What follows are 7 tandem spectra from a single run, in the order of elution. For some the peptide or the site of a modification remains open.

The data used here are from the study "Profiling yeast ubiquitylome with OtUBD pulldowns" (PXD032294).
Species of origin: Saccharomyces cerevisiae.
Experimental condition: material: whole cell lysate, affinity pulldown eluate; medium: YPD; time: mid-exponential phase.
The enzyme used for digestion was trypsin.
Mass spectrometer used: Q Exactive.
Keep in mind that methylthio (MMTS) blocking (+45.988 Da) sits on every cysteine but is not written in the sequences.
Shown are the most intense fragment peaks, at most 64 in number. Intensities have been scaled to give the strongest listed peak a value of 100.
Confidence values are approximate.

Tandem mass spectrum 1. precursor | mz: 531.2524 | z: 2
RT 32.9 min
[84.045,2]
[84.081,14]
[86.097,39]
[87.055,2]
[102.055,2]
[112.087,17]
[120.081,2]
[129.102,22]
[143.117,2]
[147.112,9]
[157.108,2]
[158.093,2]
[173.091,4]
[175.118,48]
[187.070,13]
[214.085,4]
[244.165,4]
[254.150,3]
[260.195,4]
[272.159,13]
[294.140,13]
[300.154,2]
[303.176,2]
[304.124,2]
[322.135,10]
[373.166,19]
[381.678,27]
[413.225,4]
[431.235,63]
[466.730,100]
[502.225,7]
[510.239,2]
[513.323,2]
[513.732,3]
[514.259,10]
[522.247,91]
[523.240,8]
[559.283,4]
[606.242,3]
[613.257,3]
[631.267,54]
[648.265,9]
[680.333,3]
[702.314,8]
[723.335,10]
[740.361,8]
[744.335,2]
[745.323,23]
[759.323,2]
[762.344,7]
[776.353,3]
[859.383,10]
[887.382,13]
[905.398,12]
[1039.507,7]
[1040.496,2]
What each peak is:
m/z 175.118: y1 +R
m/z 303.176: y2 +Q
m/z 431.235: y3 +Q
m/z 762.344: y6 +PPD(na)
m/z 381.678: y6^2+
m/z 466.730: y8^2+ +GI
m/z 187.070: b2 +EG
m/z 300.154: b3 +I
m/z 631.267: b6 +PPD(na)
m/z 759.323: b7 +Q
m/z 887.382: b8 +Q
m/z 157.108: y1-H2O
m/z 158.093: y1-NH3
m/z 413.225: y3-H2O
m/z 648.265: y5-NH3
m/z 744.335: y6-H2O
m/z 745.323: y6-NH3
m/z 373.166: y6-NH3^2+
m/z 613.257: b6-H2O
m/z 102.055: a1
m/z 272.159: a3
m/z 859.383: a8
m/z 522.247: p-H2O^2+
m/z 84.045: imm E-H2O
m/z 86.097: imm L/I
m/z 112.087: imm R-NH3
Call: EGIPPDQQR plus a sodium ion in place of a proton (+21.982 Da), site not determined - 90%

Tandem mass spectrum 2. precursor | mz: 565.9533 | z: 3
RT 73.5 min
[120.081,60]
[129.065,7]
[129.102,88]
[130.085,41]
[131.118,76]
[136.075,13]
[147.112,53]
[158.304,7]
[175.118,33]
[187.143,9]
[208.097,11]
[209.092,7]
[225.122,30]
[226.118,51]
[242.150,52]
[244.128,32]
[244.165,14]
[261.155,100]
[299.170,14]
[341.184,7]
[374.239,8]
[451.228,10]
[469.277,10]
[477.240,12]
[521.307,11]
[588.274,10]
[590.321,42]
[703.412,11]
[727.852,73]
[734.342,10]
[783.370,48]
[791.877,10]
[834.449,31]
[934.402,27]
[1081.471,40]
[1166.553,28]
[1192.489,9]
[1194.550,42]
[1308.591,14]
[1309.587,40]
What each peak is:
m/z 147.112: y1 +K
m/z 261.155: y2 +N
m/z 374.239: y3 +I
m/z 521.307: y4 +F
m/z 727.852: y13^2+
m/z 791.877: y14^2+ +Q
m/z 242.150: b2 +IQ
m/z 299.170: b3 +G
m/z 588.274: b11^2+
m/z 129.102: y1-H2O
m/z 130.085: y1-NH3
m/z 244.128: y2-NH3
m/z 783.370: y14-NH3^2+
m/z 225.122: b2-NH3
m/z 120.081: imm F
Call: IQGGSFGNREEFINK - 99%
Precursor mass error: +0.3 ppm | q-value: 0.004

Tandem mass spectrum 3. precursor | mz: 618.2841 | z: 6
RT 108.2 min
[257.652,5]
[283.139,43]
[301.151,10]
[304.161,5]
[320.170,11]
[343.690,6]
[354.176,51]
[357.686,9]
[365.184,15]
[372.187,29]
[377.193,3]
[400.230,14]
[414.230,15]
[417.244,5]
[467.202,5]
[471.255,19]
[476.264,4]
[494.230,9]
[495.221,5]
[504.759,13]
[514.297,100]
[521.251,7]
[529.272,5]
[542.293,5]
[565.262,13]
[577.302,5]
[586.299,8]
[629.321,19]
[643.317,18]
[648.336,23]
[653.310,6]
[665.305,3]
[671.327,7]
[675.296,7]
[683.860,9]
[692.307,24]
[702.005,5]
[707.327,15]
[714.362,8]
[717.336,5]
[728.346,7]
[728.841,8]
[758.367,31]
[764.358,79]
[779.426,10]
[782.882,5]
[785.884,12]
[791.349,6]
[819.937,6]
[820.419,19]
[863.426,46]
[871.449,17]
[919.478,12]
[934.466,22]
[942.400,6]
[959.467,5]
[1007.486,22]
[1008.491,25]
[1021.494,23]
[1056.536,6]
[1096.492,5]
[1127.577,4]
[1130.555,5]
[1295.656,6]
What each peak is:
m/z 304.161: y2 +ER
m/z 417.244: y3 +L
m/z 514.297: y4 +P
m/z 257.652: y4^2+
m/z 629.321: y5 +D
m/z 758.367: y6 +E
m/z 871.449: y7 +I
m/z 504.759: y8^2+ +H
m/z 671.327: y11^2+ +DFA
m/z 728.346: y12^2+ +N
m/z 702.005: y17^3+
m/z 692.307: b12^2+
m/z 320.170: b3-H3PO4
m/z 577.302: b5-H3PO4
m/z 714.362: b6-H3PO4
m/z 357.686: b6-H3PO4^2+
m/z 414.230: b7-H3PO4^2+
m/z 529.272: b9-H3PO4^2+
m/z 586.299: b11-H3PO4^2+
m/z 643.317: b12-H3PO4^2+
m/z 495.221: int(HIED)
m/z 728.841: y12^2+ isotope
Call: S(ph)LHKEHLTEGGNM(ox)AFHNHLNDFAHIEDPLER - 80%

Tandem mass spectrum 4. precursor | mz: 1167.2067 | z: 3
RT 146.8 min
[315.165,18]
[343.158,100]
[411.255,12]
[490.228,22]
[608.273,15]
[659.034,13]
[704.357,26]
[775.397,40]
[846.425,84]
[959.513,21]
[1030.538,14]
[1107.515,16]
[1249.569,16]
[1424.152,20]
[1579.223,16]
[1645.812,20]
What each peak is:
m/z 704.357: y6
m/z 775.397: y7 +A
m/z 846.425: y8 +A
m/z 959.513: y9 +I
m/z 1030.538: y10 +A
m/z 343.158: b3 +DNI
m/z 490.228: b4 +F
m/z 315.165: a3
Call: DNIFYSYVSDVSGNYEGKGGDEAAIAASNQDLK isolated at M+2 - 60%

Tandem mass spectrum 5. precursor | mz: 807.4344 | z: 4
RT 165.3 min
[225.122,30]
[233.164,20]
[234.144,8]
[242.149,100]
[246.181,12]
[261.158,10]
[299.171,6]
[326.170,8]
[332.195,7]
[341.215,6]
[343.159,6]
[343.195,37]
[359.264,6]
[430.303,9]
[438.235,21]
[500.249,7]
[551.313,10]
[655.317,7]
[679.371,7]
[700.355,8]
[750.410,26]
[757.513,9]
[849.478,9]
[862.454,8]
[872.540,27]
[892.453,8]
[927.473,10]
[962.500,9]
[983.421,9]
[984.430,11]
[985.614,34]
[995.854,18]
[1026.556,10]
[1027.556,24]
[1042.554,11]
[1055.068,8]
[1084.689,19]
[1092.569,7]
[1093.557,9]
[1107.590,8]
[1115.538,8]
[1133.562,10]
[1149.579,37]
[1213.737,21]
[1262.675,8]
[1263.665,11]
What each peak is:
m/z 246.181: y2 +VK
m/z 359.264: y3 +L
m/z 430.303: y4 +A
m/z 757.513: y7 +TIL
m/z 872.540: y8 +D
m/z 985.614: y9 +I
m/z 1084.689: y10 +V
m/z 1213.737: y11 +E
m/z 1042.554: y19^2+
m/z 995.854: y27^3+
m/z 242.149: b2 +LQ
m/z 343.195: b3 +T
m/z 225.122: b2-NH3
m/z 326.170: b3-NH3
Call: LQTPIDM(ox)SLKPNDAESEKEVIDTILALVK - 90%
Precursor mass error: +1.0 ppm | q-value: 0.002

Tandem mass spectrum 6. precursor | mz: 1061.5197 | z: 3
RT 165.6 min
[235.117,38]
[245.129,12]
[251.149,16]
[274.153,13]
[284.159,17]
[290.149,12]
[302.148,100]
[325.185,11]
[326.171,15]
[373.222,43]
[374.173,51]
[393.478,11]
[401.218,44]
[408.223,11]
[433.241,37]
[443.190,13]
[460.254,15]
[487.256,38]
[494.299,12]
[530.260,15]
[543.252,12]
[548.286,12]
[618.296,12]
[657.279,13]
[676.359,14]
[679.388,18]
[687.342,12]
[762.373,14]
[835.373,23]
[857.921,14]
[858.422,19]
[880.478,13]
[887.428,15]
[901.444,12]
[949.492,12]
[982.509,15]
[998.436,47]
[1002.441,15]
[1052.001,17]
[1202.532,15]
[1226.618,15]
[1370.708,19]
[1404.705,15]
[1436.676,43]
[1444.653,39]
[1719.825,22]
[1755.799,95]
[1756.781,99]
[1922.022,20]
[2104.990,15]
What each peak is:
m/z 687.342: y5
m/z 887.428: y7 +EA
m/z 1002.441: y8 +D
m/z 1202.532: y10 +AE
m/z 1444.653: y12 +LE
m/z 1755.799: y15 +PVD
m/z 1052.001: y18^2+ +PHL
m/z 657.279: y11-H2O^2+
Call: AEPGFVFFIAPHLPVDLEAEDEAFTTYR isolated at M+1 - 90%
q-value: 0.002

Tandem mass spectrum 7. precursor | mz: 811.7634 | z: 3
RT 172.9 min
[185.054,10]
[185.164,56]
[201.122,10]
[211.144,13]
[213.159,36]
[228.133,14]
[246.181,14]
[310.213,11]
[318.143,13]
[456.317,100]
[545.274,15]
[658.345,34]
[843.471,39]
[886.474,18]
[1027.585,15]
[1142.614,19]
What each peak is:
m/z 246.181: y2 +VK
m/z 456.317: y4 +PL
m/z 843.471: y7 +NSW
m/z 1027.585: y9 +AL
m/z 1142.614: y10 +D
m/z 213.159: b2 +VL
m/z 185.164: a2
m/z 211.144: int(PL)
m/z 228.133: int(IN)
m/z 310.213: int(PLV)
m/z 318.143: int(PGY)
m/z 545.274: int(PGYIN)
Call: VLCGTPGYINLLDALNSWPLVK isolated at M+1 - 90%
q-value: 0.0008